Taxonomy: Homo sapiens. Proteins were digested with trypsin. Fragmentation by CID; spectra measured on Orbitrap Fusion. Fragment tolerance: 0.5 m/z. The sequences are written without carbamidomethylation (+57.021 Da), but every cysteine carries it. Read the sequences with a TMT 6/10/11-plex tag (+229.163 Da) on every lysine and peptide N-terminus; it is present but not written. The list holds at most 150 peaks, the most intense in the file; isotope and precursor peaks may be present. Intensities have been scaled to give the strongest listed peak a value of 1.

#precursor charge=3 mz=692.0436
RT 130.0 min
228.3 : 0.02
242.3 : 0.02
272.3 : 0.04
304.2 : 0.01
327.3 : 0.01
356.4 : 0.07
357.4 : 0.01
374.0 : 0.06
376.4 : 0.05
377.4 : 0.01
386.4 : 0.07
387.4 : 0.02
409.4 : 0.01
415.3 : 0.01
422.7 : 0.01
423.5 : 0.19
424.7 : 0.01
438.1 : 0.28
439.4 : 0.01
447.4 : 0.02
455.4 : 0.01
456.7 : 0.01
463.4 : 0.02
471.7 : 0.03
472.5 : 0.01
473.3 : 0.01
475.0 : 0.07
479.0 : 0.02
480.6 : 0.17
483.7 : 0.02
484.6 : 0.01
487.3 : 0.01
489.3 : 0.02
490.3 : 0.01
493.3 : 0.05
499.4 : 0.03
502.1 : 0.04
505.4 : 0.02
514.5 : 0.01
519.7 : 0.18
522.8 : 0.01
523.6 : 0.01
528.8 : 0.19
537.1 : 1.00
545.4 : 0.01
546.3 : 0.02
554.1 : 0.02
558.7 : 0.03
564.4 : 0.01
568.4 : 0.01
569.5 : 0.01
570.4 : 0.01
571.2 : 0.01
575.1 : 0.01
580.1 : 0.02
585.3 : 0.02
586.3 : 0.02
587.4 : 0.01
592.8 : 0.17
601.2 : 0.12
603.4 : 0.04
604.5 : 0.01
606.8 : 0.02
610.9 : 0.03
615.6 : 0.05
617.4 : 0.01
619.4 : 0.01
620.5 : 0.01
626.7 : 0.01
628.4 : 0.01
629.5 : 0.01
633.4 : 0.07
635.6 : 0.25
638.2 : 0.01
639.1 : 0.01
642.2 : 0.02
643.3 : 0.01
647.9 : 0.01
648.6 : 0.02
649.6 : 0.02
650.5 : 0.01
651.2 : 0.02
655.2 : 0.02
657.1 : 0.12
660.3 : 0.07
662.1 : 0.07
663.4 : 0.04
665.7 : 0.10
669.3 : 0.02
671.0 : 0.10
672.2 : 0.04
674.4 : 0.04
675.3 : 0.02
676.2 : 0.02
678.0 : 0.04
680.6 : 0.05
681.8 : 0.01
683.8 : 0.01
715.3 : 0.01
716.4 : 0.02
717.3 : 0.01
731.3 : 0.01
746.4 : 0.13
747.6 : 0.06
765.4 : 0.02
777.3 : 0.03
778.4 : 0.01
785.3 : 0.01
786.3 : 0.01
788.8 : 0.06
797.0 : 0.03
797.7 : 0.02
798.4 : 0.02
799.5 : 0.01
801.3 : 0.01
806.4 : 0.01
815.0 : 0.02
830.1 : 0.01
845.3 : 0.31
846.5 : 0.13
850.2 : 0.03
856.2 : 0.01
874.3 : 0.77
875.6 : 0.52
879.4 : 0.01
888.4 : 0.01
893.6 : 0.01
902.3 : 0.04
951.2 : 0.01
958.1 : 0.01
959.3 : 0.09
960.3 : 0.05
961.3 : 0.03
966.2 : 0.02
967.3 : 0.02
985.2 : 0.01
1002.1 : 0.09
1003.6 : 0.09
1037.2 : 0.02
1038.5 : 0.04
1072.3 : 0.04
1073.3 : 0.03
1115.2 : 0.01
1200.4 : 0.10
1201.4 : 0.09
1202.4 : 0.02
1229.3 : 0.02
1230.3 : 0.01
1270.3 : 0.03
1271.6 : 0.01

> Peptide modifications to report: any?
Modifications to report: none.

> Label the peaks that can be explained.
662.1 (y5) | 777.3 (y6) | 874.3 (y7) | 1002.1 (y8) | 746.4 (b5) | 959.3 (b7) | 537.1 (b8^2) | 1200.4 (b9) | 601.2 (b9^2) | 845.3 (b6 or b13^2) | 778.4 (y6+i) | 960.3 (b7+i) | 1201.4 (b9+i)

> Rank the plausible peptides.
STSQLVNLQPDYINPR
Reliability: secure, 99%
Also possible: none

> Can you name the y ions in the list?
y5, y6, y7 and y8.